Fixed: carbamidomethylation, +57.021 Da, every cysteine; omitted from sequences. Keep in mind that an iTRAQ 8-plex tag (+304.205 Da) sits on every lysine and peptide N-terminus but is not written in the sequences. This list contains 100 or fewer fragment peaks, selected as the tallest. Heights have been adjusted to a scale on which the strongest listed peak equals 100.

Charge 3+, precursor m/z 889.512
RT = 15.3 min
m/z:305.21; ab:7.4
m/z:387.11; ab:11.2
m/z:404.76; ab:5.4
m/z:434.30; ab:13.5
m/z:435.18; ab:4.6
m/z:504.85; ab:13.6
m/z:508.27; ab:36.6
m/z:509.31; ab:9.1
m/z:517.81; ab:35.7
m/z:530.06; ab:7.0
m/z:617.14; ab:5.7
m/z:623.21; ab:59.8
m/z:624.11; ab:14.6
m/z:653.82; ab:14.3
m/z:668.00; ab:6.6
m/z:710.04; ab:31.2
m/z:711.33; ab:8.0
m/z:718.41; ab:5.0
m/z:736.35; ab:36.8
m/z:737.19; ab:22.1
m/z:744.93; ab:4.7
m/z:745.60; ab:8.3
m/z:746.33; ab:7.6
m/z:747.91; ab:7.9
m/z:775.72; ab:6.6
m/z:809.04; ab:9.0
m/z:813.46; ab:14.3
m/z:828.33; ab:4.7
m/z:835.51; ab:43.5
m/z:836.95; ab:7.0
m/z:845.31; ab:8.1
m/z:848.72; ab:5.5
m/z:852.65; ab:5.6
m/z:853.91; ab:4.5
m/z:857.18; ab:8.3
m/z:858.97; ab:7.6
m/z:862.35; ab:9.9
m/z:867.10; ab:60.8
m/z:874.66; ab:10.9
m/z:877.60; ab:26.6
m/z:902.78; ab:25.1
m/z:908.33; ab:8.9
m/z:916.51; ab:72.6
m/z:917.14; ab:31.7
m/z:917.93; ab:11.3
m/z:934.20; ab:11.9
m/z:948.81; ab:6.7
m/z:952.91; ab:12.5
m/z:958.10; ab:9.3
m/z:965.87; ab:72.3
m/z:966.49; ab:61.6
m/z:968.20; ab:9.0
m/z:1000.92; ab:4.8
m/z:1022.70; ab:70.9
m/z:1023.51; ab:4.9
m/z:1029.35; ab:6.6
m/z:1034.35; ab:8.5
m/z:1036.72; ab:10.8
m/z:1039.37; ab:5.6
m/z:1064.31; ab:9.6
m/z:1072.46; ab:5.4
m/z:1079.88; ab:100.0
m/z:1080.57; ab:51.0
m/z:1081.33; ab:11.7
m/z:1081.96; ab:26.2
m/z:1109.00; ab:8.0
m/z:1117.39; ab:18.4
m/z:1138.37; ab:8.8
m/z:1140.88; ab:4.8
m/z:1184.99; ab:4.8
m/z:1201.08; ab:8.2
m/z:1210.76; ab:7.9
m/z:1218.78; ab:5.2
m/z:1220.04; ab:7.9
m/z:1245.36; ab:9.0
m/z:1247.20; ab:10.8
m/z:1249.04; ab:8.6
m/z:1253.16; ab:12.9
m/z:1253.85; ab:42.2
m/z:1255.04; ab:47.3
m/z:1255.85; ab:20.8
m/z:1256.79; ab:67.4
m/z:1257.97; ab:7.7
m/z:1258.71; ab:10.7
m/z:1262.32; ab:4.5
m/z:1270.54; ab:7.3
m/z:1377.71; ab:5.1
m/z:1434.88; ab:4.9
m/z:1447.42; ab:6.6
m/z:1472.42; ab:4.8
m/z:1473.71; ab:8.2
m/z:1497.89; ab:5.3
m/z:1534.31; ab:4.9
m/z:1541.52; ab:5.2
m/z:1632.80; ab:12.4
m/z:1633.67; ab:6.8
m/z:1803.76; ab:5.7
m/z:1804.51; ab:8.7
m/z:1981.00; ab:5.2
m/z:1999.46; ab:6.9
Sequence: EAPKPTGEANEVVIDGK (confidence 99%)
Chemical formula: C96[13C]21H196N29[15N]3O37
Cleavages seen: 12 of 16
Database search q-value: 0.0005
Precursor neutral mass: 2665.514 Da
Order not shown by the fragments: P3-K4, P5-T6, N10-E11, G16-K17
Labelled peaks: b1 or y1-NH3 at 434.30, y2 at 508.27, y2 iso1 at 509.31, b4^2+ at 517.81, y3 at 623.21, y3 iso1 at 624.11, b8^2+ at 710.04, y4 at 736.35, y4 iso1 at 737.19, b9^2+ at 745.60, y5 at 835.51, b11^2+ at 867.10, b12^2+ at 916.51, b13^2+ at 965.87, b14^2+ at 1022.70, b4 at 1034.35, b15^2+ at 1079.88, y15^2+ at 1081.96, y16^2+ at 1117.39, y10 at 1377.71, y11 at 1434.88, y13 at 1632.80, y13 iso1 at 1633.67

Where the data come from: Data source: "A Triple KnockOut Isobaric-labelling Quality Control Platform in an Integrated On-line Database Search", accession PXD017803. The sample was obtained from Saccharomyces cerevisiae. Yeast digests labelled with TMTpro following the SL-TMT protocol; analysed on Orbitrap Fusion/Fusion Lumos by real-time search SPS-MS3 or high-resolution MS2. Proteolytic enzyme: trypsin. These are CID spectra. Fragment m/z values are accurate only to about 0.5.